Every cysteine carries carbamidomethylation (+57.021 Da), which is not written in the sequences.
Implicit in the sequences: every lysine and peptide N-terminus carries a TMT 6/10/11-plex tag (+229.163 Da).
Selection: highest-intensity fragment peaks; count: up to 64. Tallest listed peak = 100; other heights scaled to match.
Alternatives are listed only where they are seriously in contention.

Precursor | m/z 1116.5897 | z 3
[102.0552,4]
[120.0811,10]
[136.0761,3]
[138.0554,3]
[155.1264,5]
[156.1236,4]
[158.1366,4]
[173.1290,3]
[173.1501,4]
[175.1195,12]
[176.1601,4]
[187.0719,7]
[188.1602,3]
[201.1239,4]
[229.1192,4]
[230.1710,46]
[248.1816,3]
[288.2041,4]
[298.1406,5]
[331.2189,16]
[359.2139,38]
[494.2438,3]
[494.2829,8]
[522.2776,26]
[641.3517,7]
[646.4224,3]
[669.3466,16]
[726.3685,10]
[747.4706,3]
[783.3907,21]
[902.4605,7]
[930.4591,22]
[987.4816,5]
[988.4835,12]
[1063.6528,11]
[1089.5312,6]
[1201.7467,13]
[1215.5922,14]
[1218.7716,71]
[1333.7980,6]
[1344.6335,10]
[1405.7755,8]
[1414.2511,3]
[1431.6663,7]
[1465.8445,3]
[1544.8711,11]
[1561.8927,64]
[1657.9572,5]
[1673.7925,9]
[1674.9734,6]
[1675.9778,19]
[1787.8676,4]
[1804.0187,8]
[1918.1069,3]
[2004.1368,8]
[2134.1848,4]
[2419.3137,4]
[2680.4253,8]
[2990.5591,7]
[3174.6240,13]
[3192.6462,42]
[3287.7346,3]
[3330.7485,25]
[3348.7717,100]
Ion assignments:
imm(E)	102.0552
imm(F)	120.0811
imm(Y)	136.0761
int. SI-CO	173.1290
y1	175.1195
int. GE	187.0719
int. SI	201.1239
int. EV	229.1192
intact tag	230.1710
a1	331.2189
b1	359.2139
a2	494.2829
b2	522.2776
a3	641.3517
y3	646.4224
b3	669.3466
b4	726.3685
y4	747.4706
b5	783.3907
a6	902.4605
b6	930.4591
b7	987.4816
y6-NH3	1201.7467
b9	1215.5922
y6	1218.7716
y7	1333.7980
b10	1344.6335
b11	1431.6663
y9-NH3	1544.8711
y9	1561.8927
y10-NH3	1657.9572
b13	1673.7925
y10	1674.9734
y11	1804.0187
y13	2004.1368
Hits:
1. EYFGGFGEVESIELPMDNKTNKR [0.99]
Mods: only the fixed ones | Molecular formula: C141[13C]12H238N33[15N]3O45S | Precursor error: -0.1 ppm | Explained intensity: 61% | Bonds covered: 18 of 22 | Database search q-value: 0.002 | Protein match: Heterogeneous nuclear ribonucleoprotein D0 (HNRNPD, Q14103) | Location: 200-222 | Species: Homo sapiens | Neutral mass: 3346.747 Da | Order taken from the database: E8-V9, P15-M16, N18-K19, N21-K22

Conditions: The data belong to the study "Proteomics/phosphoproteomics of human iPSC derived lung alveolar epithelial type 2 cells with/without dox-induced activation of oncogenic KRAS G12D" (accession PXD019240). The sample analysed here came from Homo sapiens. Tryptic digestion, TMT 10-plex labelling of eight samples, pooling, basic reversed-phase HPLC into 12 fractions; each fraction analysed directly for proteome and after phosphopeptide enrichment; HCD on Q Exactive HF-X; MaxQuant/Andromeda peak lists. The sample: strain: iPSC line with NKX2-1 GFP and SFTPC tdTomato reporters; material: iPSC-derived alveolar epithelial type 2 cells; genotype: doxycycline-inducible KRAS G12D in AAVS1; extract: whole proteome; tmt mix: doxycycline vs vehicle. The protease used was trypsin. Tandem mass spectra were obtained on Q Exactive HF-X. Note that fragments of known charge are reported as if singly charged.